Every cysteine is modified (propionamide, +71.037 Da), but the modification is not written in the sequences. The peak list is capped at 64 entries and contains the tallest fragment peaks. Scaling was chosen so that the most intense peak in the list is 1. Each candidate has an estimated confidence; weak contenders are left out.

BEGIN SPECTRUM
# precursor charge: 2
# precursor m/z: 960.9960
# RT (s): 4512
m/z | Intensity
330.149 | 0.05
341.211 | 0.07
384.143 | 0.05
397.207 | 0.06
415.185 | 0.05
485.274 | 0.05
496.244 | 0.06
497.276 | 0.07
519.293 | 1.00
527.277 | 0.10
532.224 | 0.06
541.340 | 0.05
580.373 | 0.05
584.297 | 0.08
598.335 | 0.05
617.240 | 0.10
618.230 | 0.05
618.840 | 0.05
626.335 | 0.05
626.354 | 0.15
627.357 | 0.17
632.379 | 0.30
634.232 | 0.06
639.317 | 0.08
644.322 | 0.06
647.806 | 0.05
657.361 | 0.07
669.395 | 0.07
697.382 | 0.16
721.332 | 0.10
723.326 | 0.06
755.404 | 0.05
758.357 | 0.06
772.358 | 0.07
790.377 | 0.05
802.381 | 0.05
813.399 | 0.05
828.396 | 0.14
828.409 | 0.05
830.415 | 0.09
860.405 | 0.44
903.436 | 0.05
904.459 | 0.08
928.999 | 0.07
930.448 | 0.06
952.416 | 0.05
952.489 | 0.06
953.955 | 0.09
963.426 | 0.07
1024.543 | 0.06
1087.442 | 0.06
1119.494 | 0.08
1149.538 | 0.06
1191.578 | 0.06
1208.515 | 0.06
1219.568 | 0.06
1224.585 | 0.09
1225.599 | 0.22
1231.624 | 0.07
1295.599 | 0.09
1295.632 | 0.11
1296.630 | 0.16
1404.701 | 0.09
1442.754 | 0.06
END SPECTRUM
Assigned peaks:
ion	m/z
y5	519.293
b5	527.277
y11^2	584.297
b6	626.354
y6	632.379
y13-H2O^2	639.317
a7	669.395
b7	697.382
y18^2	904.459
parent-NH3^2	952.489
y12	1224.585
y13	1295.632
y13 isotope	1296.630
Proposed peptide: IGLDQVAGM(ox)SETALPGAFK
Confidence in the match: 90%
Alternatives: none in contention
Modifications: oxidation on M9
Calculated mass: 1919.9663 Da
Bond coverage: 7 of 18
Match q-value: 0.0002
Source protein: Myosin-9 (MYH9, P35579)
Location: 619-637
Precursor neutral mass: 1919.977 Da

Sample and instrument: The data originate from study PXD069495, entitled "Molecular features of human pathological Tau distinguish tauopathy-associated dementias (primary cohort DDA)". The origin of the sample is Homo sapiens. Experimental condition: material: cerebral cortex; clinical group: Alzheimer disease; extract: sarkosyl-insoluble fraction. Digestion protease: trypsin. Note that the instrument was timsTOF Pro.